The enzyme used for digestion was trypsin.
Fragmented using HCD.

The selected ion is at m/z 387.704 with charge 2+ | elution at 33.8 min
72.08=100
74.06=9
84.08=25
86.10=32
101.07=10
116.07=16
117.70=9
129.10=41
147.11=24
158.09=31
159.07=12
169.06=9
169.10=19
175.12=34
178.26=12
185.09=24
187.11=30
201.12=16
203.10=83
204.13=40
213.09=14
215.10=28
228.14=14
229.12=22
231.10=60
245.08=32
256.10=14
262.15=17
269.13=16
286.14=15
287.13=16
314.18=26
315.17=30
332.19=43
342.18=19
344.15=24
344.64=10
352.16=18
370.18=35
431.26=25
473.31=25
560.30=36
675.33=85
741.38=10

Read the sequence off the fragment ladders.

The precursor appears at m/z 387.704 with charge 2+; its neutral mass is 773.393 Da.

y ions read from the C-terminal end; the starting point is water plus a proton (19.018):
y1 147.11: +128.09 = K
y2 204.13: +57.02 = G
y3 332.19: +128.06 = Q
y4 431.26: +99.07 = V
y5 560.30: +129.04 = E
y6 675.33: +115.03 = D
The last y ion falls 99.07 short of MH+, which corresponds to V

b series, reading in from the N-terminus, initial value a proton (1.007):
b2 215.10: +214.09 = possibly D + V (order not shown)
b3 344.15: +129.05 = E

The assignment is VDEVQGK, and calculation gives its mass as 773.392 Da.

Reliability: 99%
What each peak is:
m/z 72.08: Imm-V
m/z 84.08: Imm-K-NH3
m/z 101.07: Imm-Q
m/z 129.10: y1-H2O
m/z 147.11: y1
m/z 187.11: a2
m/z 204.13: y2
m/z 215.10: b2
m/z 314.18: y3-H2O
m/z 315.17: y3-NH3
m/z 332.19: y3
m/z 344.15: b3
m/z 431.26: y4
m/z 560.30: y5
m/z 675.33: y6